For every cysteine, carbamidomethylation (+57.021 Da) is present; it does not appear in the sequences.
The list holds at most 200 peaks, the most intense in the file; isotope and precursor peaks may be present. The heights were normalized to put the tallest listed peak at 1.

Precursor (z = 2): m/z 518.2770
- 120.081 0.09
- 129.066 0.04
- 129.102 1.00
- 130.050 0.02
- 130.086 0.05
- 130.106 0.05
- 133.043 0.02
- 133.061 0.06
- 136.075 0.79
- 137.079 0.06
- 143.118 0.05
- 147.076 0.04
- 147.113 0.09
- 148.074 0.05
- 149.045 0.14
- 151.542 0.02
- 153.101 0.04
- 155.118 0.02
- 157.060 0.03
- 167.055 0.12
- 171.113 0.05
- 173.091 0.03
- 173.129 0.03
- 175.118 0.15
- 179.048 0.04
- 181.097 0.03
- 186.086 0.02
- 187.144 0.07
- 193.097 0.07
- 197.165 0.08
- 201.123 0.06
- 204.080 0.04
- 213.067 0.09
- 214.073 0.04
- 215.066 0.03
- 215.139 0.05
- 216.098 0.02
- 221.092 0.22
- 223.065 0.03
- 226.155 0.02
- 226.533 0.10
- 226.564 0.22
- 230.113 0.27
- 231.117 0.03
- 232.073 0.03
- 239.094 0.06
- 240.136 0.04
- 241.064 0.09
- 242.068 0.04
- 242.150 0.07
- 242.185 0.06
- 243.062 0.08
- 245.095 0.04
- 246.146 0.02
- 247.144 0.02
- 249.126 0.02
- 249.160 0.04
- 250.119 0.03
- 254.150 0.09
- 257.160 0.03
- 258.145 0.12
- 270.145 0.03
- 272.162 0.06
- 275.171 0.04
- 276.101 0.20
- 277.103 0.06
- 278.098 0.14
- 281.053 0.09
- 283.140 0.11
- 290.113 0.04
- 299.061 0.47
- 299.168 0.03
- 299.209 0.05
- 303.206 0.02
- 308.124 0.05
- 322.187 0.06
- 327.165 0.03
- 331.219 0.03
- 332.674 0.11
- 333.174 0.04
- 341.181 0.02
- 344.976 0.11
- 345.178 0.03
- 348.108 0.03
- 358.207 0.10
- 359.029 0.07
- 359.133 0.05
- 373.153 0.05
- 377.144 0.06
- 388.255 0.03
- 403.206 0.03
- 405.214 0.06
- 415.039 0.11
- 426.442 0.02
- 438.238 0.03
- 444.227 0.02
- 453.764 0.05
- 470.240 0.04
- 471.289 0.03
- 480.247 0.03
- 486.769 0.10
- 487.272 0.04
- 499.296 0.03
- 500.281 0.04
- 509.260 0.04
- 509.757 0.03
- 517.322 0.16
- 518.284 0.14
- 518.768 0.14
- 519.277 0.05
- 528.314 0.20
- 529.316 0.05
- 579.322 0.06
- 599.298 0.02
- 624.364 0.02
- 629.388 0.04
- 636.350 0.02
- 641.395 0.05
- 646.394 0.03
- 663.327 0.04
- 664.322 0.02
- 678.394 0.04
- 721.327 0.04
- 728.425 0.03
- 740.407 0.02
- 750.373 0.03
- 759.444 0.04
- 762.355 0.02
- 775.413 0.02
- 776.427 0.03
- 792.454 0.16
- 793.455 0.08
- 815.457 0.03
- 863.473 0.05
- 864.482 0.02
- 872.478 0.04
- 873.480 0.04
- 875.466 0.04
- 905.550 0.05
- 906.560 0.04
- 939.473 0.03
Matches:
* YGSSIGLKPN (50%)
* YGSSIGIKPN (50%)
Leucine and isoleucine cannot be told apart here.
Measured neutral mass: 1034.539 Da
Peak labels (best match): y1 = 133.061, y2 = 230.113, y3 = 358.207, y4 = 471.289, y5 = 528.314, y6 = 641.395, y7 = 728.425, y8 = 815.457, y9 = 872.478, b2 = 221.092, b3 = 308.124, y3-NH3 = 341.181, y6-NH3 = 624.364, b3-H2O = 290.113, b4-H2O = 377.144, a2 = 193.097, SIG internal = 258.145, GLK internal = 299.209, GSSI internal = 345.178, Y immonium = 136.075, Y immonium M+1 = 137.079, y2 M+1 = 231.117, y5 M+1 = 529.316, y9 M+1 = 873.480

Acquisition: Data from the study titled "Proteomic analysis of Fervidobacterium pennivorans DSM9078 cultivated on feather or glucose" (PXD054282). Sample from Fervidobacterium pennivorans DSM 9078. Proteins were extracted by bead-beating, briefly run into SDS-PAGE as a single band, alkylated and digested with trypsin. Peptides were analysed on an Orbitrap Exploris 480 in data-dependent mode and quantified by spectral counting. Sample details: strain: DSM 9078; genome: CP003260. Protease used: trypsin. Measured on Orbitrap Exploris 480.